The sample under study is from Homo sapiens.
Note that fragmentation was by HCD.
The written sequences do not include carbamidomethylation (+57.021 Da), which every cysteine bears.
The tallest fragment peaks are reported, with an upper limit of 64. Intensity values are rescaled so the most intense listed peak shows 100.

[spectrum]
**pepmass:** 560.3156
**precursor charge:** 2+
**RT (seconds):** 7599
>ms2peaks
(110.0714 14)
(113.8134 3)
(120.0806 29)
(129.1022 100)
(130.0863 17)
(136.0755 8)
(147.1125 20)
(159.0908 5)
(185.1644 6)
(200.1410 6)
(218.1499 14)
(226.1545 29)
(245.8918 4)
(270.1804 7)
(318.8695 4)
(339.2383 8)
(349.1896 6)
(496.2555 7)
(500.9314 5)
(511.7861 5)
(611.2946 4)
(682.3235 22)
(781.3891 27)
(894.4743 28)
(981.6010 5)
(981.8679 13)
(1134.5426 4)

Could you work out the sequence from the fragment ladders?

The uncharged mass of the precursor at m/z 560.3156 (2+) is 1118.617 Da.

From a start of water plus a proton (19.018), the y ions read from the C-terminal end:
y1 147.1125: +128.0947 = K
y2 218.1499: +71.0374 = A
y3 349.1896: +131.0397 = M
y4 496.2555: +147.0659 = F
y? 682.3235: +186.0680 = a mass that would fit W, or A + D, or E + G
y? 781.3891: +99.0656 = V
y? 894.4743: +113.0852 = L/I
From the final y ion to the full peptide (MH+): 225.15 = a mass that would fit K + P

b series | from N-terminus | start H+ (1.007):
b2 226.1545: +225.1472 = a mass that would fit K + P
b3 339.2383: +113.0838 = L/I

Result: <225.1472>LV<186.0680>FMAK, incomplete where a mass is shown. L is written for L/I.

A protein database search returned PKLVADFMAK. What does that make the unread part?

- PK: calculated 225.148, observed 225.1472
- AD: calculated 186.064, observed 186.0680
Its calculated mass is 1118.616 Da, and the precursor gives 1118.617.

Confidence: secure
Assignments:
mz,ion
147.1125,y1+
218.1499,y2+
349.1896,y3+
496.2555,y4+
682.3235,y6+
781.3891,y7+
894.4743,y8+
511.7861,y9++
226.1545,b2+
339.2383,b3+
129.1022,y1-H2O+
130.0863,y1-NH3+
200.1410,y2-H2O+
120.0806,F immonium